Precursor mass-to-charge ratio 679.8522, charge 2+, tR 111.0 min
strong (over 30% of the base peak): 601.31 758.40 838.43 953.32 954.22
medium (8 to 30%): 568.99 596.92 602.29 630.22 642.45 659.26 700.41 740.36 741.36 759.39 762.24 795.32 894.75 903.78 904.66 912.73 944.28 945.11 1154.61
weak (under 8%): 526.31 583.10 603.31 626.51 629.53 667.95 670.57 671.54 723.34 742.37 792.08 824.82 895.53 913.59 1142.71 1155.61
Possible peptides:
- TGSLNWVPVTVEG: highly likely
Error: +1.5 ppm
Cleavages seen: 3 of 12
Observed mass: 1357.690 Da
Termini: one end was not made by the enzyme
Stretches of unproven order: T1-W6, P8-V11, E12-G13
Assignments: 601.31 = y(6) | 602.29 = y(6) M+1 | 659.26 = b(6) | 700.41 = y(7) | 740.36 = b(7)-H2O | 741.36 = b(7)-NH3 | 742.37 = b(7)-NH3 M+1 | 758.40 = b(7) | 759.39 = b(7) M+1 | 838.43 = b(8)-NH3 | 1154.61 = b(11) | 1155.61 = b(11) M+1

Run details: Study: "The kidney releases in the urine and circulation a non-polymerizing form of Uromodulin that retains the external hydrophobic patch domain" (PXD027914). Species of origin: Homo sapiens. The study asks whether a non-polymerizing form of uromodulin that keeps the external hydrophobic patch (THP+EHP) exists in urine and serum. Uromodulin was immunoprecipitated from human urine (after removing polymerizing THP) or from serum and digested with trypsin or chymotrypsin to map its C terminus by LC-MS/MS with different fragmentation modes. The sample: method: Orbitrap Fusion Lumos, chymotrypsin digest, CID. Digestion: chymotrypsin. Fragmentation used: CID. Fragment tolerance: 0.5 m/z.